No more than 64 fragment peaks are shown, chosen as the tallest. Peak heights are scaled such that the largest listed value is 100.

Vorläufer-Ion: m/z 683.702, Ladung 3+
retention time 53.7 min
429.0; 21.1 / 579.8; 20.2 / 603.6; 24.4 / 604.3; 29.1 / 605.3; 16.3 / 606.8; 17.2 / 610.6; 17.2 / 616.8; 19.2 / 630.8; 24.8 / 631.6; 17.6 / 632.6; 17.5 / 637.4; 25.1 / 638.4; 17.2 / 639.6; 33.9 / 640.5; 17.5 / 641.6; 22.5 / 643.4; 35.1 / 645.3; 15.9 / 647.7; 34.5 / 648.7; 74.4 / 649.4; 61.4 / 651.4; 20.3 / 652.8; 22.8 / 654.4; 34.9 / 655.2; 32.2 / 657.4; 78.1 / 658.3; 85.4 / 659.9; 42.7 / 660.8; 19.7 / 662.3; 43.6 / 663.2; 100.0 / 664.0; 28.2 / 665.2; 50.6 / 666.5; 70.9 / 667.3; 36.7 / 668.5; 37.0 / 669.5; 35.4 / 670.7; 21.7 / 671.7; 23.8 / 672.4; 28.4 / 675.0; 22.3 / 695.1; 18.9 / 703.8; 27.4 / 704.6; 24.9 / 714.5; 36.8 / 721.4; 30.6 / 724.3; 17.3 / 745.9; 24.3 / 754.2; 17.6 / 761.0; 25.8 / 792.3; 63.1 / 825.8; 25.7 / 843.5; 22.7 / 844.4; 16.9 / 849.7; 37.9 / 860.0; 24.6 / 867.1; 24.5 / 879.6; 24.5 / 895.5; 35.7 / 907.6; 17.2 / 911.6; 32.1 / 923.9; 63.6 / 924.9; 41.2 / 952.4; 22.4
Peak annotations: 643.4 (y6), 714.5 (y7 +A), 843.5 (y8 +E), 911.6 (y17(2+)), 907.6 (b8), 668.5 (b12(2+)), 703.8 (b13(2+) +A), 860.0 (b16(2+) +IQA), 895.5 (b17(2+) +A)
Best hit: [+57.0215]-AVGPHQFLGNQEAIQAAIK
P(correct): 65%
Measured neutral mass: 2048.084 Da

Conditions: Cleaved with trypsin. Fragmented using CID. The fragment scans are low resolution (about ±0.5 m/z).